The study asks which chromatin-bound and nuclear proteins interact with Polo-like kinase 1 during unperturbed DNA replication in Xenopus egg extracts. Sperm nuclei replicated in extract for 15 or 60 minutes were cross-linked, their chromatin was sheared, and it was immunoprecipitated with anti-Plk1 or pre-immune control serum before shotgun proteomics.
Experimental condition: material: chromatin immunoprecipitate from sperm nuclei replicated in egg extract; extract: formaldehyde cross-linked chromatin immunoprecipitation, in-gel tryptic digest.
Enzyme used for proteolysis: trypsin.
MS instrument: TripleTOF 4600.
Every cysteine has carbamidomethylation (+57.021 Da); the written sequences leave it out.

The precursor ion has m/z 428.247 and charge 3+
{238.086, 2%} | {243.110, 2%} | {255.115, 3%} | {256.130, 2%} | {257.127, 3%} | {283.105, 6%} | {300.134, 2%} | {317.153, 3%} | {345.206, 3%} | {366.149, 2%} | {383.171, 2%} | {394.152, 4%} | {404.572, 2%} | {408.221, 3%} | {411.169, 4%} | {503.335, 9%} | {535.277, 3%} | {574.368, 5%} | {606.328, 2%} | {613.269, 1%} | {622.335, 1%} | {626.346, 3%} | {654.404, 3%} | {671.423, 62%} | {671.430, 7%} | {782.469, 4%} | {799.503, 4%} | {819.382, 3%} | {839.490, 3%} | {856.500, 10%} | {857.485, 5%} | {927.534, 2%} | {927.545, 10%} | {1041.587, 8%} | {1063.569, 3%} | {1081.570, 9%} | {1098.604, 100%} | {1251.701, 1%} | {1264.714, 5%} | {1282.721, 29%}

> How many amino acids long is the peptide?
13 residues long.

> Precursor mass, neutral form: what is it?
(m/z − 1.00728) × 3 = 1281.719 Da.

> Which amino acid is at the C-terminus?
The residue is arginine (R).

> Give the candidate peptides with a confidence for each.
AIGNAGQPASIKR (confidence 0.99)

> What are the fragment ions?
  243.110 int GNA
  256.130 int PAS
  257.127 int AGQ
  503.335 y(4)
  574.368 y(5)
  654.404 y(6)-NH3
  671.423 y(6)
  856.500 y(8)
  927.534 y(9)
  1041.587 y(10)
  1081.570 y(11)-NH3
  1098.604 y(11)
  1282.721 precursor

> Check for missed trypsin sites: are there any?
1 missed, following K12.

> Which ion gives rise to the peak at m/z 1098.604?
At m/z 1098.604 the ion is y(11), which denotes the last 11 residues (GNAGQPASIKR), charge 1+.

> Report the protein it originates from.
Vitellogenin B1 (vtg b1, Q7SZF6), residues 483 to 495 (not unique: other genes encoding it, 3).

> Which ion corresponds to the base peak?
That's y(11) at m/z 1098.604, in other words the last 11 residues (GNAGQPASIKR), charge 1+.